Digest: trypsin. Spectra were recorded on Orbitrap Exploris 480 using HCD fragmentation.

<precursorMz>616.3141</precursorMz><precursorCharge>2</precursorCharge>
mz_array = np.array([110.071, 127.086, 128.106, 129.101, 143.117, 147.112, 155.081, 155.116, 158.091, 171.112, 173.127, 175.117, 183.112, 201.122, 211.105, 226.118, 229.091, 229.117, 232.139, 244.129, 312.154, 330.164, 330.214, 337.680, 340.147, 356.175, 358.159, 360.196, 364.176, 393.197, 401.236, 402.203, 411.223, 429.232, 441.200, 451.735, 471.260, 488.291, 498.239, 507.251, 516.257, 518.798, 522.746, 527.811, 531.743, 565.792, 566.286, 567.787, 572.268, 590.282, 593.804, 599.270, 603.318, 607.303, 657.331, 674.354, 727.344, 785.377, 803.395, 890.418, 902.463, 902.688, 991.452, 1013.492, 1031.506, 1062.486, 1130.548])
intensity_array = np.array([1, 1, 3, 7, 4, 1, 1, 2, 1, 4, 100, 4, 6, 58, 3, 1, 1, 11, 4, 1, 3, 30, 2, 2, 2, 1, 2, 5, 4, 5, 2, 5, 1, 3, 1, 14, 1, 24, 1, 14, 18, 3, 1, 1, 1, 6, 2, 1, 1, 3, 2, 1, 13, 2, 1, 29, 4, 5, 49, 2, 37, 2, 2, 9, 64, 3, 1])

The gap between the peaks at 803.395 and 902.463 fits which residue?
A difference of 99.068 is observed; it matches valine (V), residue mass 99.068.

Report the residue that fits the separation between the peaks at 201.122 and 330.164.
Between the peaks lies a gap of 129.042, matching glutamate (E), for which the residue mass is 129.043.

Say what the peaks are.
- y1-NH3, 158.09
- a2, 173.13
- y1, 175.12
- b2-H2O, 183.11
- b2, 201.12
- internal-VE-H2O, 211.11
- internal-VE, 229.12
- y2, 232.14
- internal-DK, 244.13
- b3-H2O, 312.15
- b3, 330.16
- y6++, 337.68
- internal-EVE-H2O, 340.15
- internal-EVE, 358.16
- y3, 360.20
- y7-H2O++, 393.20
- a4, 401.24
- y7++, 402.20
- b4-H2O, 411.22
- b4, 429.23
- y8++, 451.74
- y4-NH3, 471.26
- y4, 488.29
- y9-H2O++, 507.25
- y9++, 516.26
- y10++, 565.79
- y5, 603.32
- parent-H2O++, 607.30
- y6-NH3, 657.33
- y6, 674.35
- y7, 803.40
- y8, 902.46
- y9-H2O, 1013.49
- y9, 1031.51

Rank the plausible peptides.
1) TVEVEADKQGR - 99%